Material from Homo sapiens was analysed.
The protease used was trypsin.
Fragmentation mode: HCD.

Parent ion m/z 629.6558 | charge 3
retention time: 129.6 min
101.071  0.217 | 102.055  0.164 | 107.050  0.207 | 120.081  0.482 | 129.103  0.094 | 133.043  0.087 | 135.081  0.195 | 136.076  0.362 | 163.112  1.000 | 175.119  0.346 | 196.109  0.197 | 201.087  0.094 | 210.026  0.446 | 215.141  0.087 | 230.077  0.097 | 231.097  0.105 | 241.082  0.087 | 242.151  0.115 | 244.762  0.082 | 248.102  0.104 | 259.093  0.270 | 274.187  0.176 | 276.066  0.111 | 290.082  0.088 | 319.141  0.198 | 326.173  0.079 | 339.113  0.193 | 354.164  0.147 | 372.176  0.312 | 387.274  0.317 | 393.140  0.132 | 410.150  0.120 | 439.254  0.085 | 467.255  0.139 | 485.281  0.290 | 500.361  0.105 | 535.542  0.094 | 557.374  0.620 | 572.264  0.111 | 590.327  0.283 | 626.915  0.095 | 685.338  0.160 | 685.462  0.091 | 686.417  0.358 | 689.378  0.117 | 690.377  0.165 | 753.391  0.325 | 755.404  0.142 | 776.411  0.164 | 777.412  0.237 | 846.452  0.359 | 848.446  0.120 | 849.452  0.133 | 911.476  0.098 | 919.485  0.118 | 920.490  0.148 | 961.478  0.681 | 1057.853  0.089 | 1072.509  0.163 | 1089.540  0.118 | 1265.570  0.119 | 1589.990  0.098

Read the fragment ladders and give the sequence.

In neutral form, the 3+ precursor at m/z 629.6558 has a mass of 1885.946 Da.

y ions, from the C-terminus, starting at water plus a proton (19.018):
y1 175.119: +156.101 = R
y2 274.187: +99.068 = V
y3 387.274: +113.087 = L/I
y4 500.361: +113.087 = L/I
y5 557.374: +57.013 = G
y6 686.417: +129.043 = E
y7 846.452: +160.035 = C(+57.02)
y8 961.478: +115.026 = D
y9 1089.540: +128.062 = Q
MH+ minus the last y ion: 797.41 = a stretch of undetermined residues

b ladder as read from the N-terminus, with a proton (1.007) as the base:
b2 259.093: +258.086 = maybe E + E
b3 372.176: +113.083 = L/I
b(n) 685.338: +313.162 = a stretch of undetermined residues

Given the precursor mass, the b ion at 685.338 and the y ion at 1089.540 break bonds that are 113.08 apart: L/I

From these steps alone: {258.086}L{313.162}LQDC(+57.02)EGLLVR. Leu and Ile weigh the same, so both are written L.

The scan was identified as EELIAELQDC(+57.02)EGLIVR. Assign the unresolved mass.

Gap 258.086 -> EE (258.085)
Gap 313.162 -> IAE (313.164)
The whole peptide comes to 1885.946 Da, against 1885.946 measured.

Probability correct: 99%
Annotated peaks: 175.119 (y1); 274.187 (y2); 387.274 (y3); 500.361 (y4); 557.374 (y5); 686.417 (y6); 846.452 (y7); 961.478 (y8); 1089.540 (y9); 259.093 (b2); 372.176 (b3); 685.338 (b6); 1072.509 (y9-NH3); 241.082 (b2-H2O); 354.164 (b3-H2O); 467.255 (b4-H2O); 102.055 (a1); 231.097 (a2); 101.071 (Imm-Q); 133.043 (Imm-C(cam))